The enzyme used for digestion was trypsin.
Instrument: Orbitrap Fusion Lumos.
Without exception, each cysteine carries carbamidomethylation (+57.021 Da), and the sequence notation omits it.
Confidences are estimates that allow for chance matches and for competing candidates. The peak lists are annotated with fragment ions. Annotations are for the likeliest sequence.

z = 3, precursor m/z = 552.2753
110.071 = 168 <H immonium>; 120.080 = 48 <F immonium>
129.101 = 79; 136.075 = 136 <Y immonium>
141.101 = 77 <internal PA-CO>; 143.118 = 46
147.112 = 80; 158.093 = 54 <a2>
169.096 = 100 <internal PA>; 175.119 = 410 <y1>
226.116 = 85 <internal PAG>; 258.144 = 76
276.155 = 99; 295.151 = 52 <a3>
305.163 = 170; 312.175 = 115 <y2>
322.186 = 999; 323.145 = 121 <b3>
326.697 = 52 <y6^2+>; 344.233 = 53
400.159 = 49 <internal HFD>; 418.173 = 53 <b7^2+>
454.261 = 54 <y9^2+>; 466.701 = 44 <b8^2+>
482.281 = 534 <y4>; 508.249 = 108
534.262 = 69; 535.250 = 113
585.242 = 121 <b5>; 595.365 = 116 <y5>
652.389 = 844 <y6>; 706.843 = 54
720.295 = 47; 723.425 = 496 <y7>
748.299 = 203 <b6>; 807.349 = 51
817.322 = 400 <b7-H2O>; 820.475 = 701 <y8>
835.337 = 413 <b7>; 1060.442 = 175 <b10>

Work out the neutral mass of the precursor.
The value is 1653.804 Da, the product of (m/z − 1.00728) and 3.

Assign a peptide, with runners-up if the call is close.
NAHFDYSPAGLAVHR
Chance of being right: 99%